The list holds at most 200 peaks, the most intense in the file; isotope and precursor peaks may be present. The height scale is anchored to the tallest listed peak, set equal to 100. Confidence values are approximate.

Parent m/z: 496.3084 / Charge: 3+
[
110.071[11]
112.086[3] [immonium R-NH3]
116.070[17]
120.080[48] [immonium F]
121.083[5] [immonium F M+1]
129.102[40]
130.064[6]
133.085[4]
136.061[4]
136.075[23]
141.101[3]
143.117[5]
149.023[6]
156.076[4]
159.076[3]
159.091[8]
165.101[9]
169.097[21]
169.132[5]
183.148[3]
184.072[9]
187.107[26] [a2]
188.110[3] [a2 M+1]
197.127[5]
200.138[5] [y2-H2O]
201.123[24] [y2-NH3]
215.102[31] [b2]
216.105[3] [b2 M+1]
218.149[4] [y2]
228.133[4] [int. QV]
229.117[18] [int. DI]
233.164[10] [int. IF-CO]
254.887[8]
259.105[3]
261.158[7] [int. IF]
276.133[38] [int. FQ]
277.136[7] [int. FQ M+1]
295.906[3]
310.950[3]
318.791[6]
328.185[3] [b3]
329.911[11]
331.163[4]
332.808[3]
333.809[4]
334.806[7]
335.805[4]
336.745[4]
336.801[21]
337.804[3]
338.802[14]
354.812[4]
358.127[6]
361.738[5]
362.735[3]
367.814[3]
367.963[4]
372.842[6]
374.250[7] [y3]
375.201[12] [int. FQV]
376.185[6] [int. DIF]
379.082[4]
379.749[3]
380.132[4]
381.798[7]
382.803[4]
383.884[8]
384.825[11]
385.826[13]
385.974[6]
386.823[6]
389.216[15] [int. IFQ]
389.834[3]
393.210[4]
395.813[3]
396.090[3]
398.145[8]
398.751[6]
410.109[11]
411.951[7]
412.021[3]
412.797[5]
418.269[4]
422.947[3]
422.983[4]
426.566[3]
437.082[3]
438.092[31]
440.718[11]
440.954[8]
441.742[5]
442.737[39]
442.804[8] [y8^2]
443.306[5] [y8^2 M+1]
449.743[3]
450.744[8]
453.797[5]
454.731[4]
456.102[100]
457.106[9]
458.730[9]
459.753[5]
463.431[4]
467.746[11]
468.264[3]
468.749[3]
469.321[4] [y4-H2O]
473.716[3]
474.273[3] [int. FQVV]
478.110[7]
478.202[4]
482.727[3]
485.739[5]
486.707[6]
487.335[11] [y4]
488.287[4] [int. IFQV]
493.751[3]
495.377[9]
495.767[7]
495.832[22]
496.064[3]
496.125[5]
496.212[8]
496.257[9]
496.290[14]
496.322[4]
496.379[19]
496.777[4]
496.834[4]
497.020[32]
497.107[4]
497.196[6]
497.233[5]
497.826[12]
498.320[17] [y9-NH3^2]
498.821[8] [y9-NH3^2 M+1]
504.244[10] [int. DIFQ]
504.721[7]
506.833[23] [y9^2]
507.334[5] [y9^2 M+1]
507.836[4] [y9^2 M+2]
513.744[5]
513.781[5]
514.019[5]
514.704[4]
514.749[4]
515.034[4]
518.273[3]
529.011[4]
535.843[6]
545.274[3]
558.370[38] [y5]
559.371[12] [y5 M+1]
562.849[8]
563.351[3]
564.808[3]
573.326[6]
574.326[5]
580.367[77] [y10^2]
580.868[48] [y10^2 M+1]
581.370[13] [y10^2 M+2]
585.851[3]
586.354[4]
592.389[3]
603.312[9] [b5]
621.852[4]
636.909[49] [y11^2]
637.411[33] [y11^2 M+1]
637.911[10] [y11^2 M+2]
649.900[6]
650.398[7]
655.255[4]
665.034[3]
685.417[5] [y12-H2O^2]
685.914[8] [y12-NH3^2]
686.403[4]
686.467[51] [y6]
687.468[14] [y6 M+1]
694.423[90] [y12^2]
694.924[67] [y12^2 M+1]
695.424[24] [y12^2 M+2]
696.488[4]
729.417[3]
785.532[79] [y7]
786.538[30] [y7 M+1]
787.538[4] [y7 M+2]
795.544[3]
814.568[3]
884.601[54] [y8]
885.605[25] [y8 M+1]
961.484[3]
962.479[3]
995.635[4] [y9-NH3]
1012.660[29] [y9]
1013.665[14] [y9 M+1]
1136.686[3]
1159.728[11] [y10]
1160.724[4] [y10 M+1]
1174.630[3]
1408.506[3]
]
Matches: {"VDIFQVVKALRKA": 0.99}
Chemical formula: C69H119N19O17 | Error: +0.2 ppm | Explained intensity: 53% | Cleavages seen: 11 of 12 | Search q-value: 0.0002 | Protein match: Receptor-type tyrosine-protein phosphatase C (PTPRC, P08575) | Position in protein: 1195-1207 | Species: Homo sapiens | Neutral mass: 1485.903 Da | Stretches of unproven order: K12-A13

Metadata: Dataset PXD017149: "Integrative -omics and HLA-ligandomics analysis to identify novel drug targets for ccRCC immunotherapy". The sample under study is from Homo sapiens. The sample: material: tumor tissue; clinical group: clear cell renal cell carcinoma; extract: HLA class II peptides (Tü39 and L243 immunoprecipitation). The peptides were not produced by a protease digestion step. Fragmentation was carried out by HCD, with LTQ Orbitrap as the instrument.